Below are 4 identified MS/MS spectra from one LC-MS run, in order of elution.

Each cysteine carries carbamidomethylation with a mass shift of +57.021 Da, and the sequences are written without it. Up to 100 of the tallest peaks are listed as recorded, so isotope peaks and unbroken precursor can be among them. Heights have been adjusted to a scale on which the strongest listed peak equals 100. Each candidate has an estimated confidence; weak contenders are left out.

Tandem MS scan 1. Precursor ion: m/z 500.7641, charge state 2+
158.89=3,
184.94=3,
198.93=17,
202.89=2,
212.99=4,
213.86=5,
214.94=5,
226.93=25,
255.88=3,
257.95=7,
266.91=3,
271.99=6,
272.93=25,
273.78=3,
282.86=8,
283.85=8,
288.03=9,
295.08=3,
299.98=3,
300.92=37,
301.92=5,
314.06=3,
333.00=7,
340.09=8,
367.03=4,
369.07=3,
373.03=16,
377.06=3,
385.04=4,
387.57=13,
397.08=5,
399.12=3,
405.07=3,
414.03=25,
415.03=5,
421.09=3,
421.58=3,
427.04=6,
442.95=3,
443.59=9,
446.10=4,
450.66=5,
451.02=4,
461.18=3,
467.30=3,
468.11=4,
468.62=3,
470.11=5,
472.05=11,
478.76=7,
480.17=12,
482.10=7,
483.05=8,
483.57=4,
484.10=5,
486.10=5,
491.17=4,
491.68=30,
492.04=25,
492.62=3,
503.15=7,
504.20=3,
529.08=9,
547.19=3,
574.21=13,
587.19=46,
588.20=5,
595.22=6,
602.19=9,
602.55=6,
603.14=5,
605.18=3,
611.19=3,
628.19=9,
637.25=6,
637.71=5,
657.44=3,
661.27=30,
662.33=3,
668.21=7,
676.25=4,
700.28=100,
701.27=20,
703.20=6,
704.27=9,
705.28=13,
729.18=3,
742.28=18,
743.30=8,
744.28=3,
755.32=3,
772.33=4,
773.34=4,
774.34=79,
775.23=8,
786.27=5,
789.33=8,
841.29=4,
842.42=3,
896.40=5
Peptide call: NWIDVTPR (prob. 99%)
Modifications: none
Chemical formula: C45H69N13O13
Share of listed intensity explained: 40%
Residues whose order the peaks leave open: P7-R8
Peak assignments: 158.89 [Imm-W]; 271.99 [y2+]; 272.93 [a2+]; 283.85 [b2-NH3+]; 300.92 [b2+]; 373.03 [y3+]; 397.08 [b3-NH3+]; 414.03 [b3+]; 415.03 [b3+ iso1]; 443.59 [y7++]; 472.05 [y4+]; 491.68 [p-H2O++]; 529.08 [b4+]; 587.19 [y5+]; 588.20 [y5+ iso1]; 611.19 [b5-NH3+]; 628.19 [b5+]; 700.28 [y6+]; 701.27 [y6+ iso1]; 729.18 [b6+]

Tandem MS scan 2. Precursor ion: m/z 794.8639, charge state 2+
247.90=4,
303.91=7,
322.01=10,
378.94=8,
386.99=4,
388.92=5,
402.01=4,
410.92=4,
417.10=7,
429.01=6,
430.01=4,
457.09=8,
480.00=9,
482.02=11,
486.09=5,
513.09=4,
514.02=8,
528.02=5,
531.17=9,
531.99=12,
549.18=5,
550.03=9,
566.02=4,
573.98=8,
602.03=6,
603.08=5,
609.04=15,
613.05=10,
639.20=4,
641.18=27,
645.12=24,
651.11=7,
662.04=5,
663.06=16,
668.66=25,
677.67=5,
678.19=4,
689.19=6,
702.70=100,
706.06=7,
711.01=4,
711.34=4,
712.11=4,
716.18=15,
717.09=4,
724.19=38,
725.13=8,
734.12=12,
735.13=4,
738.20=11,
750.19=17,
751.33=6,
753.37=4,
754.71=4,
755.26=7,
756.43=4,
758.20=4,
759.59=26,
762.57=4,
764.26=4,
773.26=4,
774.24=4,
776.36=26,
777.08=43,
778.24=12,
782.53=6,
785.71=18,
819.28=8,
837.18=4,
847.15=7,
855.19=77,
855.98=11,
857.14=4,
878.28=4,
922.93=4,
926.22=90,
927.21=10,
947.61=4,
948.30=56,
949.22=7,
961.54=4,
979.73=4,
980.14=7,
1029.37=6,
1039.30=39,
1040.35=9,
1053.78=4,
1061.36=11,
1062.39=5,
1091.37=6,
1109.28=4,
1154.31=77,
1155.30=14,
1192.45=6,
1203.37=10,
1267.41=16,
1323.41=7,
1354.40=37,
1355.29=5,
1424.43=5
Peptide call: YASIDLAMDETMTK (prob. 99%)
Modifications: none
Chemical formula: C67H109N15O25S2
Share of listed intensity explained: 51%
Residues whose order the peaks leave open: Y1-A2, T13-K14
Peak assignments: 247.90 [y2+]; 303.91 [b3-H2O+]; 322.01 [b3+]; 378.94 [y3+]; 417.10 [b4-H2O+]; 480.00 [y4+]; 531.99 [b5-H2O+]; 550.03 [b5+]; 609.04 [y5+]; 645.12 [b6-H2O+]; 663.06 [b6+]; 668.66 [y12-H2O++]; 677.67 [y12++]; 716.18 [b7-H2O+]; 717.09 [b7-H2O+ iso1]; 724.19 [y6+]; 725.13 [y6+ iso1]; 734.12 [b7+]; 735.13 [b7+ iso1]; 785.71 [p-H2O++]; 837.18 [y7-H2O+]; 847.15 [b8-H2O+]; 855.19 [y7+]; 926.22 [y8+]; 927.21 [y8+ iso1]; 1039.30 [y9+]; 1040.35 [y9+ iso1]; 1091.37 [b10-H2O+]; 1109.28 [b10+]; 1154.31 [y10+]; 1155.30 [y10+ iso1]; 1267.41 [y11+]; 1323.41 [b12-H2O+]; 1354.40 [y12+]; 1355.29 [y12+ iso1]; 1424.43 [b13-H2O+]

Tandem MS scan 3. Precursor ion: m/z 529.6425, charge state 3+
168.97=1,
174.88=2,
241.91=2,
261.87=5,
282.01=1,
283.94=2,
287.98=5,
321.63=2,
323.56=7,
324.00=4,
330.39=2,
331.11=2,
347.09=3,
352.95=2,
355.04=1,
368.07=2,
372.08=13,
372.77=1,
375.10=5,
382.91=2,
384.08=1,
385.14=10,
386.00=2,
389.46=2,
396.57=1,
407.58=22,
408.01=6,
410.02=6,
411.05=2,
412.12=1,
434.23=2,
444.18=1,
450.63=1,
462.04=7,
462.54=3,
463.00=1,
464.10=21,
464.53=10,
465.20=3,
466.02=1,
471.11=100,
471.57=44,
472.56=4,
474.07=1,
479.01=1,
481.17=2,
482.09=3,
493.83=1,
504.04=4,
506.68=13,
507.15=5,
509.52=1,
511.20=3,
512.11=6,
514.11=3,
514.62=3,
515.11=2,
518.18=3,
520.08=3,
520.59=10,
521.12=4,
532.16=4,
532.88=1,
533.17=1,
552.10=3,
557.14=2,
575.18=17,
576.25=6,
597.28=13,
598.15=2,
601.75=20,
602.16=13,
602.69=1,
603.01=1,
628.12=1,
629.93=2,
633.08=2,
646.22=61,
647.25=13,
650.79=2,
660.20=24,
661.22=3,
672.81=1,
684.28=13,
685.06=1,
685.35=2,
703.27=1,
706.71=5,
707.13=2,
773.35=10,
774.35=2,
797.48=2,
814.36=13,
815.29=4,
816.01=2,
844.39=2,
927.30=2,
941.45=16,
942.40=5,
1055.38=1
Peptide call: HGVPLAAPALQFPLR (prob. 99%)
Modifications: none
Chemical formula: C75H119N21O17
Share of listed intensity explained: 57%
Residues whose order the peaks leave open: H1-A6, P13-R15
Peak assignments: 323.56 [b7++]; 372.08 [b8++]; 385.14 [y3+]; 386.00 [y3+ iso1]; 407.58 [b9++]; 464.10 [b10++]; 471.11 [y8++]; 506.68 [y9++]; 532.16 [y4+]; 575.18 [b6+]; 576.25 [b6+ iso1]; 601.75 [b12++]; 646.22 [b7+]; 660.20 [y5+]; 661.22 [y5+ iso1]; 773.35 [y6+]; 774.35 [y6+ iso1]; 814.36 [b9+]; 815.29 [b9+ iso1]; 844.39 [y7+]; 941.45 [y8+]; 942.40 [y8+ iso1]

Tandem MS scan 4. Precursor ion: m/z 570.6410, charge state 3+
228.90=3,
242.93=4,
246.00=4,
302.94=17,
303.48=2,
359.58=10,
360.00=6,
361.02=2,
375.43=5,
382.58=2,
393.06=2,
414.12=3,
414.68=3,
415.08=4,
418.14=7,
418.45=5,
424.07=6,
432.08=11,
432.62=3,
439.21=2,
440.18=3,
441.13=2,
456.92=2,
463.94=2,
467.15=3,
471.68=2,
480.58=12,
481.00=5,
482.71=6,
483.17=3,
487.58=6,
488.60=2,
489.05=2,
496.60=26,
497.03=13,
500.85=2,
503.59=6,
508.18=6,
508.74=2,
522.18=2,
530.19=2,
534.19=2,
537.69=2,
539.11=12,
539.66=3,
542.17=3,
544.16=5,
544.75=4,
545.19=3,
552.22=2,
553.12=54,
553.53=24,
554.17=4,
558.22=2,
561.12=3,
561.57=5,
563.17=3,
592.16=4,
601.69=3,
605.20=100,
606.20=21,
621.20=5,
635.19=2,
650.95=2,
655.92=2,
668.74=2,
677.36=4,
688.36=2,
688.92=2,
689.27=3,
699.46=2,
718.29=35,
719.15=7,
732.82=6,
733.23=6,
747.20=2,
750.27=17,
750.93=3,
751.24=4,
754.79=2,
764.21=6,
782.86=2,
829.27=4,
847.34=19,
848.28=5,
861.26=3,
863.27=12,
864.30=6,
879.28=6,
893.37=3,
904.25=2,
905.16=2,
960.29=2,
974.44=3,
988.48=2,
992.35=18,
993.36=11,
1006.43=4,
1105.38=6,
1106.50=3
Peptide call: VEHGVVEIELPFDVK (prob. 99%)
Modifications: none
Chemical formula: C79H124N18O24
Share of listed intensity explained: 57%
Residues whose order the peaks leave open: V1-V5, F12-D13, V14-K15
Peak assignments: 246.00 [y2+]; 302.94 [y5++]; 359.58 [y6++]; 432.08 [b8++]; 480.58 [y8++]; 496.60 [b9++]; 508.18 [y4+]; 522.18 [b5+]; 553.12 [b10++]; 605.20 [y5+]; 606.20 [y5+ iso1]; 621.20 [b6+]; 718.29 [y6+]; 719.15 [y6+ iso1]; 750.27 [b7+]; 847.34 [y7+]; 848.28 [y7+ iso1]; 863.27 [b8+]; 864.30 [b8+ iso1]; 992.35 [b9+]; 993.36 [b9+ iso1]

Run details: Organism of origin: Rhizobium cf. leguminosarum. Recorded for this sample: material: whole cell lysate; treatment: sulfoquinovose. Proteolysis was carried out with trypsin. Fragmentation: CID; instrument: LTQ Orbitrap Elite. Expect fragment mass errors of up to 0.5 m/z.